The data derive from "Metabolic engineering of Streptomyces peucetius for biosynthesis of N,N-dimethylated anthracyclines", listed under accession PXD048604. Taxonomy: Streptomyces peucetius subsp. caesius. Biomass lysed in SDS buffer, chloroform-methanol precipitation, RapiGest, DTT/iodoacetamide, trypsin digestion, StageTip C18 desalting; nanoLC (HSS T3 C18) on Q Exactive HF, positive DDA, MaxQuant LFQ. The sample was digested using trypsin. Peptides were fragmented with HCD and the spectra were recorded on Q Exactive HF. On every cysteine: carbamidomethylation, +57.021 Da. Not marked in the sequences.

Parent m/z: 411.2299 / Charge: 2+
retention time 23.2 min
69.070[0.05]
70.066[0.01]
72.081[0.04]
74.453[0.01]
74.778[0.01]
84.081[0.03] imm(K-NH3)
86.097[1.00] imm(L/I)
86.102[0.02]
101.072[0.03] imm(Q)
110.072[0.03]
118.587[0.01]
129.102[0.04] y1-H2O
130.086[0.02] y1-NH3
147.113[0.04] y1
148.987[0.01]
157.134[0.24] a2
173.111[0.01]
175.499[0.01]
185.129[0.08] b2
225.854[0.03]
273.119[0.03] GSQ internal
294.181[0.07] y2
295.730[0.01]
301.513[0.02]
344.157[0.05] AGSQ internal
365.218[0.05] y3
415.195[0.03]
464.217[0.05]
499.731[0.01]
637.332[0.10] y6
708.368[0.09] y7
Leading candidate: IAGSQAFK [almost certain]
PTMs: none
Error: +1.1 ppm
Cleavages seen: 5 of 7
From protein: Elongation factor G (fusA, A0ABY6IAE1)
Residues: 598-605
Taxon: Streptomyces peucetius
Precursor neutral mass: 820.445 Da
Residues whose order the peaks leave open: G3-Q5